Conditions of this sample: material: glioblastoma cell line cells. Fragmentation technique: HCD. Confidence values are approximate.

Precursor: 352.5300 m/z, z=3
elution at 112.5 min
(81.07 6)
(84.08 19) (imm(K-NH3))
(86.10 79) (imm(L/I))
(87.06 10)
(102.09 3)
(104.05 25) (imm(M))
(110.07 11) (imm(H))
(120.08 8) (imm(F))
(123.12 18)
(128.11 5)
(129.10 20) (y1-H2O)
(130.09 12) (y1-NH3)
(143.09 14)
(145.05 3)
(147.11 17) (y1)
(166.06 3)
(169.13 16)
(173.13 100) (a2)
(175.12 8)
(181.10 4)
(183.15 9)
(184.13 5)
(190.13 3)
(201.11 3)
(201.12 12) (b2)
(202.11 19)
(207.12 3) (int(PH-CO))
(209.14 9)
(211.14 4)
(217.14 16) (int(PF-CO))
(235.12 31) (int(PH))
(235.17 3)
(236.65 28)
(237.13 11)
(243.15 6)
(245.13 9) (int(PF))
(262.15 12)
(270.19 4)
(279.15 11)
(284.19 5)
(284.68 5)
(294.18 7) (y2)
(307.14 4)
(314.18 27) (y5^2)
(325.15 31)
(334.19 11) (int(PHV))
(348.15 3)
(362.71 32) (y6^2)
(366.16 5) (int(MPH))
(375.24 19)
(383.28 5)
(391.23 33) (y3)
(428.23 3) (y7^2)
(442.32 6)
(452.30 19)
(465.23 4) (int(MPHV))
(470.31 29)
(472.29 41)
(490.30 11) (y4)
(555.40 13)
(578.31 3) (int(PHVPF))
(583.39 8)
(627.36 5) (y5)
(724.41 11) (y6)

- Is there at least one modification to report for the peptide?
  No, none.

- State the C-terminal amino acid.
  That is lysine (K).

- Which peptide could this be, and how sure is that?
  SLMPHVPFK (0.99)

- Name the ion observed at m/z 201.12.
  Peak at m/z 201.12, assigned b2: the first 2 residues (SL), charge 1+.

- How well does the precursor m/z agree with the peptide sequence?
  The computed m/z is 352.5284; the error is therefore +4.5 ppm.